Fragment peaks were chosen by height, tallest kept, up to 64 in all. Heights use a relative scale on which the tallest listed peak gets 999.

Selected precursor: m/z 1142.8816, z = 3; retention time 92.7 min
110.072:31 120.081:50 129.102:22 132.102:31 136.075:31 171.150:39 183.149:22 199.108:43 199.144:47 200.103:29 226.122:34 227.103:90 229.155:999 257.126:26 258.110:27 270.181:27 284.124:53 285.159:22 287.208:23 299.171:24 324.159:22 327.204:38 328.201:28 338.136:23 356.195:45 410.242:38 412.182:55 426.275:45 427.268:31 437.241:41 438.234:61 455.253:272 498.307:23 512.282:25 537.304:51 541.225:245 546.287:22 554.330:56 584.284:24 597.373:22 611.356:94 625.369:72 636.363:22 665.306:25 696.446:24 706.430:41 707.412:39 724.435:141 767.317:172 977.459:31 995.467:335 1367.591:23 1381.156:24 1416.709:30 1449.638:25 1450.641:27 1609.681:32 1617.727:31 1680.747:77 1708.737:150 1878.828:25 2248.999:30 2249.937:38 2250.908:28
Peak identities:
120.081	immonium F
132.102	y1
171.150	a2
199.108	int(PE-CO)
199.144	b2
200.103	int(AQ)
227.103	int(PE)
229.155	y2
257.126	int(AQG)
258.110	int(EQ)
270.181	b3
284.124	int(PGE)
285.159	int(QGV)
299.171	int(VAQ)
327.204	int(GVGI)
356.195	int(VAQG)
412.182	int(PGEQ)
437.241	y4-H2O
438.234	b5-NH3
537.304	b6-NH3
541.225	int(PGEQE)
554.330	b6
611.356	b7
706.430	b8-H2O
707.412	b8-NH3
724.435	b8
977.459	y9-H2O
995.467	y9
Best hit: VVAQGVGIPEDSIFTMADRGEC(cam)VPGEQEPEPI, 90%
Modified residues: carbamidomethylation on C22; Theoretical neutral mass: 3425.6119 Da; Mass error: +3.2 ppm; Explained intensity: 64%; Bond coverage: 8 of 31; From protein: Protein AMBP (AMBP, P02760); Neutral mass: 3425.623 Da; Termini: one end was not made by the enzyme

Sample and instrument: Organism(s): Homo sapiens. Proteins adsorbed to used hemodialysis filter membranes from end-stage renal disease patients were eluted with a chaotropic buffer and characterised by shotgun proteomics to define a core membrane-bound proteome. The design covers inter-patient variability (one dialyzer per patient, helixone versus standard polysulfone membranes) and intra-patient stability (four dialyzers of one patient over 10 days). Sample conditions: material: hemodialysis membrane eluate; clinical group: end stage renal disease; treatment: hemodialysis; extract: chaotropic buffer elution; time: day 5; method: Orbitrap Exploris 480 with FAIMS. Proteins were proteolysed with trypsin. Acquired with HCD fragmentation.